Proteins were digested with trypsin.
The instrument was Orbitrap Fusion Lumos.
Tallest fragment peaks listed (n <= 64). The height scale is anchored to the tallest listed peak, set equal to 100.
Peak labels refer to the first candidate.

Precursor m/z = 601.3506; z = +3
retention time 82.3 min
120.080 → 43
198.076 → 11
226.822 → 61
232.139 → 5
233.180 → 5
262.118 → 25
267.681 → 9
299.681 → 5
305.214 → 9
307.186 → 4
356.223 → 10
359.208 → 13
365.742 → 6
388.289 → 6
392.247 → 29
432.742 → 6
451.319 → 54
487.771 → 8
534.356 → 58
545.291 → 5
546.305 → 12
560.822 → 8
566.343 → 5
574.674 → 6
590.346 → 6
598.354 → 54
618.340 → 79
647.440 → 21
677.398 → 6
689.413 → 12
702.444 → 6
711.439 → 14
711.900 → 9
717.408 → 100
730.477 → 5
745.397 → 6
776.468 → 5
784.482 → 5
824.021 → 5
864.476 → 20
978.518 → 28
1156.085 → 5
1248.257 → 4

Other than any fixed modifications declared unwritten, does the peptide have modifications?
Yes. Mods: a TMTpro tag on the N-terminus, oxidation on M9 and a TMTpro tag on K10.

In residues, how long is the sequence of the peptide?
The peptide has 10 residues.

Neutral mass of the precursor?
That works out to 1801.030 Da: (m/z − 1.00728) × 3.

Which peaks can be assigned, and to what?
y1 +K[TMTpro] 451.319; y2 +M[Oxidation] 598.354; y2(2+) 299.681; y3 +I 711.439; y3(2+) 356.223; b1 +[TMTpro]-S 392.247; b3 +PE 618.340; b4 +V 717.408; b5 +F 864.476; b6 +N 978.518; y2-CH4SO 534.356; y2-CH4SO(2+) 267.681; y3-CH4SO 647.440; a3 590.346; a4 689.413; internal FN 262.118; F immonium 120.080; cleaved tag 305.214

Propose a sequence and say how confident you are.
[TMTpro]-SPEVFNLIM[Oxidation]K[TMTpro]
Conf.: 99%

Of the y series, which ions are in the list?
y1, y2 and y3.

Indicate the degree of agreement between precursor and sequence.
Referenced to the computed m/z of 601.3508, the error is -0.3 ppm.